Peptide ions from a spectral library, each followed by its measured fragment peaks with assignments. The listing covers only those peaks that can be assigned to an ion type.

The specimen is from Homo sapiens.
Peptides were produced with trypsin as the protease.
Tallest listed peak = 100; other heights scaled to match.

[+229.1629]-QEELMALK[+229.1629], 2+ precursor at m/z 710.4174
230.170 100 tag ion
330.235 23 a1
358.228 35 b1
376.278 55 y1
487.272 33 b2
489.364 23 y2
560.396 30 y3
588.324 21 a3
616.316 62 b3
691.435 25 y4
701.397 8 a4
729.394 48 b4
804.508 10 y5
860.437 43 b5
931.467 27 b6
933.562 13 y6
1044.562 25 b7
1062.600 11 y7
Estimated confidence: 99%

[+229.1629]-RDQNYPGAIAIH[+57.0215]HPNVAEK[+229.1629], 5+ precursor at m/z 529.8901
102.056 5 immonium E
110.072 50 immonium H
136.076 42 immonium Y
155.081 15 internal-PG
173.092 6 internal-AE-CO
184.108 11 internal-PN-CO
201.086 2 internal-AE
212.103 40 internal-PN
226.119 12 internal-PGA
230.170 39 tag ion
235.118 7 internal-HP
242.149 2 b2-H2O²⁺
251.153 5 b2²⁺
280.176 2 internal-IH[+57.0215]-CO
304.151 12 internal-H[+57.0215]H-CO
308.172 17 internal-IH[+57.0215]
311.172 6 internal-PNV
332.146 31 internal-H[+57.0215]H
349.161 5 internal-HPN
376.276 98 y1
379.209 20 internal-AIH[+57.0215]
410.242 4 internal-PGAIA
445.229 11 internal-IH[+57.0215]H
487.307 23 y2-H2O
492.295 2 internal-IAIH[+57.0215]
501.299 5 b2
502.262 11 b6²⁺
505.319 100 y2
543.243 4 internal-H[+57.0215]HPN
576.356 84 y3
629.355 4 b3
675.422 15 y4
726.376 10 b4-NH3
743.399 21 b4
789.468 7 y5
869.499 2 y6-NH3
878.467 34 a5
886.517 32 y6
889.437 5 b5-NH3
906.462 38 b5
1023.585 4 y7
1060.538 75 b7
1103.580 41 a8
1131.576 81 b8
1216.661 9 a9
1244.661 30 b9
1315.696 65 b10
1400.783 5 a11
1401.774 6 y10
1428.779 34 b11
1594.865 4 a12
1622.860 11 b12
Estimated confidence: 90%

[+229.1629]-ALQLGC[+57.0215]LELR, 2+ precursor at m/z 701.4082
158.092 12 y1-NH3
175.119 58 y1
230.170 100 tag ion
271.177 14 y2-NH3
273.212 49 a1
288.203 60 y2
301.207 55 b1
542.352 24 b3
655.439 18 b4
844.488 16 a6
872.488 48 b6
1101.607 23 y9
1114.616 57 b8
Estimated confidence: 99%

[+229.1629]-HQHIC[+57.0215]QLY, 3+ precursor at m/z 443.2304
101.071 18 immonium Q
110.072 77 immonium H
133.043 20 immonium C(cam)
136.076 100 immonium Y
182.081 55 y1
223.155 5 internal-HI-CO
230.170 29 tag ion
246.128 1 internal-IC[+57.0215]-CO
251.151 5 internal-HI
266.125 1 internal-QH
274.121 8 internal-IC[+57.0215]
289.097 11 internal-C[+57.0215]Q
316.677 52 b3²⁺
339.235 5 a1
367.230 41 b1
373.219 16 b4²⁺
453.236 12 b5²⁺
467.293 7 a2
495.288 66 b2
604.349 16 a3
615.320 2 b3-NH3
632.346 69 b3
717.435 5 a4
745.432 17 b4
Estimated confidence: 98%